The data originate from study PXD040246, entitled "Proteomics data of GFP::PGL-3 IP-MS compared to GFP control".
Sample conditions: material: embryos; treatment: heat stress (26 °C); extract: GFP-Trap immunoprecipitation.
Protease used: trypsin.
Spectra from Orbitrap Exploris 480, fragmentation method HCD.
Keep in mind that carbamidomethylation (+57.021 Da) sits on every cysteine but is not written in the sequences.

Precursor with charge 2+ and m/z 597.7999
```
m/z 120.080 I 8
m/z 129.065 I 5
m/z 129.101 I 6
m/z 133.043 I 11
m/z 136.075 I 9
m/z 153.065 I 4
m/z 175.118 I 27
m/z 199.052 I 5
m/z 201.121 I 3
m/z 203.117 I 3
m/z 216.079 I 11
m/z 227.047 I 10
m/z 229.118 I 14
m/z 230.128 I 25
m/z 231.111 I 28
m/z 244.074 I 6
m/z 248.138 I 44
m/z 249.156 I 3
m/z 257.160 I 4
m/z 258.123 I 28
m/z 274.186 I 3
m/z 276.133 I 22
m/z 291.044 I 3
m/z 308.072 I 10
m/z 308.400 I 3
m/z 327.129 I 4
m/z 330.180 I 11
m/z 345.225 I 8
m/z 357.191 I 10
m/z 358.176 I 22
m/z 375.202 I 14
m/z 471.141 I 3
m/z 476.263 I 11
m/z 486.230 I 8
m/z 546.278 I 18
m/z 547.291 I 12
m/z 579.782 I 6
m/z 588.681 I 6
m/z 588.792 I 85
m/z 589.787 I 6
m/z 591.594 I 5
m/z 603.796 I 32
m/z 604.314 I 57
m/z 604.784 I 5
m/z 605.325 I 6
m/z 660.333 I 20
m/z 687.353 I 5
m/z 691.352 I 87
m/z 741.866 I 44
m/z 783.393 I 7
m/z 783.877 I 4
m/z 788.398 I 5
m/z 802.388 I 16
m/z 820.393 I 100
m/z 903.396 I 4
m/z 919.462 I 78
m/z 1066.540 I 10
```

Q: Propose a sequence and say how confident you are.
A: QFVESGAMAVR
Confidence: 99%

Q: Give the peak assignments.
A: {"y8": 820.393, "y7": 691.352, "prec-H2O++": 588.792, "y9": 919.462, "y6": 604.314, "a2": 248.138, "b2-H2O": 258.123, "y1": 175.118, "b2": 276.133, "b3-NH3": 358.176, "y8-H2O": 802.388, "b3": 375.202, "internal VE": 229.118, "y4": 476.263, "b3-H2O": 357.191, "y10": 1066.540, "Imm-F": 120.080, "y3": 345.225, "b4-H2O": 486.230, "internal GA": 129.065, "y2-NH3": 257.160, "b9-H2O": 903.396, "y2": 274.186, "internal VE-CO": 201.121}